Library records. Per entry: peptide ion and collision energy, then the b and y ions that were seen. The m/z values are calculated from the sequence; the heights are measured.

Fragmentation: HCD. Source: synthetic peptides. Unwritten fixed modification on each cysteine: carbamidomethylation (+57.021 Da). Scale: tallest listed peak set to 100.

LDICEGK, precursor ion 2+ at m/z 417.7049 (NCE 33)
147.1128	62	y1
204.1343	39	y2
229.1183	39	b2
303.6494	6	y5^2
333.1768	32	y3
493.2075	77	y4
606.2916	78	y5
721.3185	100	y6

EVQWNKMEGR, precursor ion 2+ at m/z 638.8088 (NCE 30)
175.1190	18	y1
229.1183	15	b2
232.1404	51	y2
357.1768	29	b3
361.1830	24	y3
460.7240	13	y7^2
492.2235	33	y4
524.7533	54	y8^2
574.2875	28	y9^2
620.3185	33	y5
734.3614	71	y6
916.4346	3	b7
920.4407	100	y7
1045.4772	7	b8
1048.4993	46	y8

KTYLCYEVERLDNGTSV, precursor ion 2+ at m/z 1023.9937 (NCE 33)
118.0863	8	y1
205.1183	67	y2
230.1499	73	b2
306.1660	10	y3
393.2133	62	b3
477.2303	10	y5
506.2973	77	b4
666.3279	41	b5
671.8267	23	b10^2
705.3414	10	y7
728.3687	15	b11^2
785.8821	72	b12^2
829.3913	33	b6
842.9036	43	b13^2
861.4424	81	y8
871.4143	27	b14^2
921.9382	52	b15^2
958.4339	31	b7
965.4542	37	b16^2
990.4850	94	y9
1057.5023	23	b8
1089.5535	98	y10
1186.5449	11	b9
1218.5961	100	y11
1342.6460	15	b10
1381.6594	97	y12
1455.7301	9	b11
1541.6901	74	y13
1570.7570	8	b12
1654.7742	19	y14

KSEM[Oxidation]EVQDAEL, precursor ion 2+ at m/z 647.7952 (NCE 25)
132.1019	38	y1
216.1343	2	b2
261.1445	35	y2
311.1311	1	b5^2
332.1816	8	y3
345.1768	5	b3
360.6653	8	b6^2
424.6945	19	b7^2
447.2086	8	y4
482.2080	100	b8^2
492.2122	9	b4
517.7266	73	b9^2
575.2672	13	y5
582.2479	45	b10^2
621.2549	17	b5
674.3356	3	y6
720.3232	63	b6
803.3781	1	y7
848.3818	46	b7
950.4135	1	y8
963.4088	50	b8
1034.4459	83	b9
1163.4885	40	b10

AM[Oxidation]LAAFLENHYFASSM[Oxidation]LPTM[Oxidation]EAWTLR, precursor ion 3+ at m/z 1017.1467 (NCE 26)
175.1190	7	y1
219.0798	42	b2
288.2030	6	y2
332.1638	29	b3
389.2507	15	y3
403.2010	17	b4
474.2381	12	b5
512.2501	1	y8^2
560.7764	48	y9^2
575.3300	13	y4
617.3184	17	y10^2
621.3065	7	b6
646.3671	9	y5
690.8361	2	y11^2
712.8370	4	b12^2
748.3556	6	b13^2
775.4097	7	y6
777.8682	2	y13^2
791.8716	4	b14^2
835.3876	4	b15^2
863.4332	2	b8
908.9053	6	b16^2
922.4451	7	y7
965.4473	3	b17^2
1023.4928	11	y8
1036.9821	2	y17^2
1094.0035	2	y18^2
1114.5350	1	b10
1120.5455	100	y9
1158.5248	4	y19^2
1215.0669	9	y20^2
1233.6296	14	y10
1277.5983	8	b11
1288.6011	9	y21^2
1324.1196	10	y22^2
1359.6382	7	y23^2
1380.6650	3	y11
1416.1802	6	y24^2
1424.6667	9	b12
1467.6970	5	y12
1495.7039	9	b13
1554.7291	4	y13
1582.7358	3	b14
1625.7662	3	y14
1772.8346	1	y15
1929.8873	3	b17

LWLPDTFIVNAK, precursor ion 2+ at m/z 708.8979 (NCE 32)
147.1128	6	y1
300.1707	100	b2
332.1928	6	y3
413.2547	6	b3
431.2613	17	y4
502.7742	19	y9^2
559.3162	5	y10^2
691.4138	6	y6
792.4614	16	y7
907.4883	6	y8
1004.5411	97	y9
1117.6252	34	y10

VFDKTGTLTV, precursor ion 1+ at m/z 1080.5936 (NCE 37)
247.1441	99	b2
362.1711	88	b3
490.2660	29	b4
591.3137	100	b5
648.3351	22	b6
719.4298	11	y7
749.3828	8	b7
834.4567	12	y8
862.4669	7	b8

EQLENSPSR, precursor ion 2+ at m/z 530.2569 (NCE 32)
175.1190	7	y1
258.1085	36	b2
262.1510	6	y2
345.1643	1	y6^2
359.2037	42	y3
371.1925	4	b3
401.7063	5	y7^2
446.2358	46	y4
465.7356	1	y8^2
500.2351	1	b4
560.2787	90	y5
689.3213	88	y6
701.3101	3	b6
802.4053	100	y7
930.4639	1	y8

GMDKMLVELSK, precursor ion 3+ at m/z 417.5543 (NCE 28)
147.1128	30	y1
189.0692	9	b2
234.1448	62	y2
288.1736	9	y5^2
304.0962	2	b3
344.7156	1	y6^2
347.2289	46	y3
432.1911	16	b4
474.2834	16	y8^2
476.2715	100	y4
531.7968	43	y9^2
563.2316	34	b5
575.3399	54	y5
597.3171	6	y10^2
676.3157	79	b6
688.4240	33	y6
775.3841	10	b7
819.4645	43	y7